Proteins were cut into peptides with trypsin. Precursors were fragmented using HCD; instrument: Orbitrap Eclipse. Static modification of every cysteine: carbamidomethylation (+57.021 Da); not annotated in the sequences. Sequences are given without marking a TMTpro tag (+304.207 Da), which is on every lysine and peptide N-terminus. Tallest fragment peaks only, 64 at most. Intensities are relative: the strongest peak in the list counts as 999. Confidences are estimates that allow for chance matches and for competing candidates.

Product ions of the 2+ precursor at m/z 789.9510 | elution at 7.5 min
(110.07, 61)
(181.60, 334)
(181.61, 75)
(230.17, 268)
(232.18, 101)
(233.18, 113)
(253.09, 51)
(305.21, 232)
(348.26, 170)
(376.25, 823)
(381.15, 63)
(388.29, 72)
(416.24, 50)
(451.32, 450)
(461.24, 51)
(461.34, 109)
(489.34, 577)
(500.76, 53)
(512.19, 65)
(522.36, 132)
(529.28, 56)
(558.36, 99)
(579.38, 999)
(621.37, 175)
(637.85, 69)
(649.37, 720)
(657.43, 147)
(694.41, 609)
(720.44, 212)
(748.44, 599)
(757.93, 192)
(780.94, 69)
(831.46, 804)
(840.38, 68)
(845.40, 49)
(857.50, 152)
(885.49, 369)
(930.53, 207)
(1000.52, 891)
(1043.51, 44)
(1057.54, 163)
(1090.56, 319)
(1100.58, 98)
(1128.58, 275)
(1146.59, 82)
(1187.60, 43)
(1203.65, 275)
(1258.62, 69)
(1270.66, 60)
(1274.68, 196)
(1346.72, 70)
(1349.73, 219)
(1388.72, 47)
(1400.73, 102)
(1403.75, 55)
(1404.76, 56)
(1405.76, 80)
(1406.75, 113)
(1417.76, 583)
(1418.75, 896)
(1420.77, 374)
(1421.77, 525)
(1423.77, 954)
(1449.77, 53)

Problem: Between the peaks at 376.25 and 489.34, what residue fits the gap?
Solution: They sit 113.09 apart, and that matches leucine or isoleucine (L/I) (residue mass 113.08).

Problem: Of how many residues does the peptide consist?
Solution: Length: 9 residues.

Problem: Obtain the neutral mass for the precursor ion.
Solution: 1577.887 Da. Working: subtract the proton mass 1.00728 from the m/z, then multiply by 2.

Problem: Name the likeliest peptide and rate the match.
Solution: AICVHDGAK
Estimated probability: 0.99

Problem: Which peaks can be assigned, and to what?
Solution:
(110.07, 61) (imm H)
(181.60, 334) (?)
(181.61, 75) (?)
(230.17, 268) (?)
(232.18, 101) (?)
(233.18, 113) (?)
(253.09, 51) (internal HD)
(305.21, 232) (whole tag)
(348.26, 170) (a1)
(376.25, 823) (b1)
(381.15, 63) (internal HDGA)
(388.29, 72) (?)
(416.24, 50) (y5++)
(451.32, 450) (y1)
(461.24, 51) (?)
(461.34, 109) (a2)
(489.34, 577) (b2)
(500.76, 53) (b6++)
(512.19, 65) (internal CVHD)
(522.36, 132) (y2)
(529.28, 56) (b7++)
(558.36, 99) (?)
(579.38, 999) (y3)
(621.37, 175) (a3)
(637.85, 69) (?)
(649.37, 720) (b3)
(657.43, 147) (?)
(694.41, 609) (y4)
(720.44, 212) (a4)
(748.44, 599) (b4)
(757.93, 192) (?)
(780.94, 69) (prec-H2O++)
(831.46, 804) (y5)
(840.38, 68) (?)
(845.40, 49) (?)
(857.50, 152) (a5)
(885.49, 369) (b5)
(930.53, 207) (y6)
(1000.52, 891) (b6)
(1043.51, 44) (?)
(1057.54, 163) (b7)
(1090.56, 319) (y7)
(1100.58, 98) (a8)
(1128.58, 275) (b8)
(1146.59, 82) (?)
(1187.60, 43) (?)
(1203.65, 275) (y8)
(1258.62, 69) (?)
(1270.66, 60) (?)
(1274.68, 196) (?)
(1346.72, 70) (?)
(1349.73, 219) (?)
(1388.72, 47) (?)
(1400.73, 102) (?)
(1403.75, 55) (?)
(1404.76, 56) (?)
(1405.76, 80) (?)
(1406.75, 113) (?)
(1417.76, 583) (?)
(1418.75, 896) (?)
(1420.77, 374) (?)
(1421.77, 525) (?)
(1423.77, 954) (?)
(1449.77, 53) (?)